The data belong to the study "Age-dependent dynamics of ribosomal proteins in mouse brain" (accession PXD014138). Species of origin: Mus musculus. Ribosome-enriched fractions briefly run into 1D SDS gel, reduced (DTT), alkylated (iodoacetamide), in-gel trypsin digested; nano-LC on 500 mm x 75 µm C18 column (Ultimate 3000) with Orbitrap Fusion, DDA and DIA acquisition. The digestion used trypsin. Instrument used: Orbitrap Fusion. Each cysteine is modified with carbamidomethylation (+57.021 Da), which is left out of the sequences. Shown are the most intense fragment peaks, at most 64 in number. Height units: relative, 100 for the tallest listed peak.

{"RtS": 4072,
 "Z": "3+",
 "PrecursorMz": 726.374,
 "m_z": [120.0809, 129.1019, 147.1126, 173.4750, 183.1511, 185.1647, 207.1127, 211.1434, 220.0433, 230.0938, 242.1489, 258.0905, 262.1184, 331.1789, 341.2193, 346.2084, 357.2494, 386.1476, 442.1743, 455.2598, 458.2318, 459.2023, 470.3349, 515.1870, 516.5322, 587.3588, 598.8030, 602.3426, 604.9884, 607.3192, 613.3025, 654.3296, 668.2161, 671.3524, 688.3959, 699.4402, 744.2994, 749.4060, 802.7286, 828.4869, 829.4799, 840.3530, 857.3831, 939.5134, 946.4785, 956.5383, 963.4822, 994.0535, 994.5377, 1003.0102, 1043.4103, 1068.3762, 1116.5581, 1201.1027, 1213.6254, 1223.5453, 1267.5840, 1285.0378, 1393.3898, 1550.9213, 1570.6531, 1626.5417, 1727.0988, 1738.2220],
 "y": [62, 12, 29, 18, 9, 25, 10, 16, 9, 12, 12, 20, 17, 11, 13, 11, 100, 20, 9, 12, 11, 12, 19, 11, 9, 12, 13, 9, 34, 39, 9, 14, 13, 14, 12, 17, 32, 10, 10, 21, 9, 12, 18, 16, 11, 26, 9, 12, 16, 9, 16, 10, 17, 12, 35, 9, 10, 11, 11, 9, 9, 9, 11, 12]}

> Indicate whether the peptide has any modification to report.
The answer is no.

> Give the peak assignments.
147.1126 y1 | 357.2494 y3 | 470.3349 y4 | 699.4402 y6 | 828.4869 y7 | 956.5383 y8 | 1116.5581 y9 | 1213.6254 y10 | 607.3192 y10²⁺ | 671.3524 y11²⁺ | 341.2193 b3 | 455.2598 b4 | 129.1019 y1-H2O | 939.5134 y8-NH3 | 598.8030 y10-NH3²⁺ | 946.4785 b8-H2O | 185.1647 a2 | 183.1511 int. IP-CO | 211.1434 int. IP | 230.0938 int. PC-CO | 242.1489 int. LQ | 258.0905 int. PC | 262.1184 int. NF | 386.1476 int. QPC | 744.2994 int. PCQETQ | 120.0809 imm(F)

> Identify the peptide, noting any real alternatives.
VLQNFSFQPCQETQIPLK (near certain, 99%)

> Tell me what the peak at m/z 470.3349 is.
The ion y4 gives the peak at m/z 470.3349; it corresponds to the last 4 residues (IPLK), charge 1+.

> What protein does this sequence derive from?
Cytochrome P450 3A (Cyp3a44, Q9EQW4), residues 460 to 477.

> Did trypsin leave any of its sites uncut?
No, none.